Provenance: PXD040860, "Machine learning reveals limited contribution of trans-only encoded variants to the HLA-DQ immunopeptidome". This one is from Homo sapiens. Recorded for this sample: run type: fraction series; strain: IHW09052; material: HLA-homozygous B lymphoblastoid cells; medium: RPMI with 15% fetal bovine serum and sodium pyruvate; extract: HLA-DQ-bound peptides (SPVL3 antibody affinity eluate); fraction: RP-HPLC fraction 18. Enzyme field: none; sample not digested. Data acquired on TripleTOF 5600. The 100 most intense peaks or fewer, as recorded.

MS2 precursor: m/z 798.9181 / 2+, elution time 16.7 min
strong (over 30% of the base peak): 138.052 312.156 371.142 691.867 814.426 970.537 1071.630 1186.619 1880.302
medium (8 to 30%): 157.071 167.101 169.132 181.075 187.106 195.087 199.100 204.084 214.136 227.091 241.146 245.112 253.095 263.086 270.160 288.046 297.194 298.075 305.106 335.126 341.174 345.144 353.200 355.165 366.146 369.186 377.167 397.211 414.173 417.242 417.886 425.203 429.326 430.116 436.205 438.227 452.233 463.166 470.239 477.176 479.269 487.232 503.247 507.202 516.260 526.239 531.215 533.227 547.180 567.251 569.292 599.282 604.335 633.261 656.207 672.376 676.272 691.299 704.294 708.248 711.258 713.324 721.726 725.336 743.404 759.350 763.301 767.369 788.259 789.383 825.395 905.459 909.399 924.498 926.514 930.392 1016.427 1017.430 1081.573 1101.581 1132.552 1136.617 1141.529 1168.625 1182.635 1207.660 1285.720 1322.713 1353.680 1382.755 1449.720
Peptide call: DVPVDTGVAARTPAVE [99%]
PTMs: none
Molecular formula: C68H113N19O25
Mass error: +3.8 ppm
Explained intensity: 28%
Bonds covered: 11 of 15
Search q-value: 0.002
Source protein: Tumor protein D54 (TPD52L2, O43399)
Protein positions: 24-39
Organism: Homo sapiens
Measured neutral mass: 1595.822 Da
Ion assignments:
a2: 187.106
b3: 312.156
y4-H2O: 397.211
y5: 516.260
b5: 526.239
internal PVDTGV: 569.292
y6: 672.376
y14 2+: 691.867
y7: 743.404
y8: 814.426
y10: 970.537
b11: 1081.573
y12-H2O: 1168.625
b12: 1182.635
y12: 1186.619
y13: 1285.720
y14: 1382.755
b15: 1449.720